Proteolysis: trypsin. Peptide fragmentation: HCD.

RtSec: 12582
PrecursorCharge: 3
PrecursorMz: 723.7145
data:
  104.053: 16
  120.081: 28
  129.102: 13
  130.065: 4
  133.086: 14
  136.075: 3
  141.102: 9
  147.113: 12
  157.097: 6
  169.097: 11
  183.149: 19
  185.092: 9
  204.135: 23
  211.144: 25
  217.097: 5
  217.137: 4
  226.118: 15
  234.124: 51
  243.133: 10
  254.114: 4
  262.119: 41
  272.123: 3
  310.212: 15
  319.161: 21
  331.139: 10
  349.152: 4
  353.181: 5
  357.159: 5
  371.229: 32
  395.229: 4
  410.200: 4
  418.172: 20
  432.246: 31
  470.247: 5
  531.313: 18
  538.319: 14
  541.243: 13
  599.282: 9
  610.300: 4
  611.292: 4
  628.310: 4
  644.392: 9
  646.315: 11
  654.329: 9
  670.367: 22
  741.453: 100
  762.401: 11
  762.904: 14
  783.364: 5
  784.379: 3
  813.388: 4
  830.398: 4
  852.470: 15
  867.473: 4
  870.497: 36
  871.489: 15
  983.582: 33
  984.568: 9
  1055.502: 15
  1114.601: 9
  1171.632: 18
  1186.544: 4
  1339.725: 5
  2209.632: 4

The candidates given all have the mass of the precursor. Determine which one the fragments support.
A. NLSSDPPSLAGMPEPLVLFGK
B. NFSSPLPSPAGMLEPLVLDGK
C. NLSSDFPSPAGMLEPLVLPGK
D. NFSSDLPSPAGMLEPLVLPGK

The answer is B. b and y ions matched: 2 for A, 22 for B, 2 for C and 5 for D.

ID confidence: firm
Labelled peaks:
Imm-M 104.053
Imm-F 120.081
y1-H2O 129.102
int PA-CO 141.102
y1 147.113
int SP-CO 157.097
int PA 169.097
int PL-CO 183.149
int SP 185.092
y2 204.135
int PL 211.144
int PAG 226.118
a2 234.124
int LE 243.133
int SSP-H2O 254.114
b2 262.119
int SSP 272.123
int PLV 310.212
y3 319.161
b3-H2O 331.139
b3 349.152
int PSPA 353.181
int PAGM 357.159
y7++ 371.229
int SPLP 395.229
int PSPAG 410.200
b4-H2O 418.172
y4 432.246
y5 531.313
int PLVLD 538.319
int PSPAGM 541.243
int PAGMLE 599.282
b6-H2O 628.310
y6 644.392
b6 646.315
y13++ 670.367
y7 741.453
y15++ 762.401
y15++ M+1 762.904
b8-NH3 813.388
b8 830.398
y8-H2O 852.470
y17++ 867.473
y8 870.497
y9 983.582
b11 1055.502
y10 1114.601
y11 1171.632
b12 1186.544
y13 1339.725